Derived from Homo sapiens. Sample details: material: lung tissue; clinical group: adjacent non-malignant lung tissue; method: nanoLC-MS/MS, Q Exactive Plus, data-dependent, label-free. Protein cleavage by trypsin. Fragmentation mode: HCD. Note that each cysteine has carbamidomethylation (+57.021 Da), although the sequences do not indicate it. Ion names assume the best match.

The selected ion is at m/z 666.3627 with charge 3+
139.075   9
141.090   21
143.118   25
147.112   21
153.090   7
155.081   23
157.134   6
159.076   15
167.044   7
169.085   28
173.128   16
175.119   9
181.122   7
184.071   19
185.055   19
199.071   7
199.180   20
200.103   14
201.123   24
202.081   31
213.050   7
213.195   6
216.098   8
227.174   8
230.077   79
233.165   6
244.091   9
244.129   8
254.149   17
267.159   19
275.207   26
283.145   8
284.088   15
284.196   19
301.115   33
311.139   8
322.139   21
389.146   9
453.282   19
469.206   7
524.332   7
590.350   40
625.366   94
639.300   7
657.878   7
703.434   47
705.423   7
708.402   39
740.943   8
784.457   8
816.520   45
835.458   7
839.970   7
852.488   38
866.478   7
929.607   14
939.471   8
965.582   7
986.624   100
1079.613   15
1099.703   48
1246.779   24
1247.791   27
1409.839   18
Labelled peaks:
147.112	y1
159.076	int. SA
173.128	int. IS-CO
199.180	int. LL-CO
200.103	int. AQ
201.123	int. IS
202.081	a2
213.050	b2-NH3
216.098	int. QS
227.174	int. LL
230.077	b2
244.129	int. DK
275.207	y2
283.145	int. YF-CO
284.088	b3-NH3
284.196	int. IGL
301.115	b3
311.139	int. YF
322.139	int. SAY
469.206	int. SAYF
590.350	y5
703.434	y6
705.423	y12^2
740.943	y13^2
784.457	y14^2
816.520	y7
839.970	y15-NH3^2
929.607	y8
986.624	y9
1099.703	y10
1246.779	y11
1247.791	y11 13C
1409.839	y12
Best hit: NDAQSAYFIGLLISLDKK selected as M+1 (confidence 0.90)
Mods: none | Formula: C91H146N22O28 | Monoisotopic mass: 1995.0677 Da | Share of listed intensity explained: 60% | Bonds covered: 14 of 17 | Observed mass: 1996.066 Da (M+1 peak)